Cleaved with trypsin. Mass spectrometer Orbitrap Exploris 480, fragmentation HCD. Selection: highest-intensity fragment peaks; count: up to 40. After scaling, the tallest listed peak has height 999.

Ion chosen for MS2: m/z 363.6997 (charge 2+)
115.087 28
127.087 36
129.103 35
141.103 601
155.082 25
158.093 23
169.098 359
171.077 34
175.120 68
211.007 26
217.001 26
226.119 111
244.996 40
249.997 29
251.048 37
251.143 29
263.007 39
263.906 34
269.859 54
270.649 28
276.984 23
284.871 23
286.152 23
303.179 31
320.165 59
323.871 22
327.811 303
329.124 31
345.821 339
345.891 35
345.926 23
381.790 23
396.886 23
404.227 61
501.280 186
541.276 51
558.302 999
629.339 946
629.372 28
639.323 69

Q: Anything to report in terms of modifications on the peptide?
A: None to report.

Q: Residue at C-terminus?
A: Arginine, written R.

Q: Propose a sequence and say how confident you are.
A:
  PAGPTGAR 99%

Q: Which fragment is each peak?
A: 127.087 = internal GP-CO; 141.103 = a2; 155.082 = internal GP; 158.093 = y1-NH3; 169.098 = b2; 175.120 = y1; 226.119 = b3; 251.143 = y5++; 270.649 = y6-H2O++; 286.152 = y3-NH3; 303.179 = y3; 404.227 = y4; 501.280 = y5; 541.276 = y6-NH3; 558.302 = y6; 629.339 = y7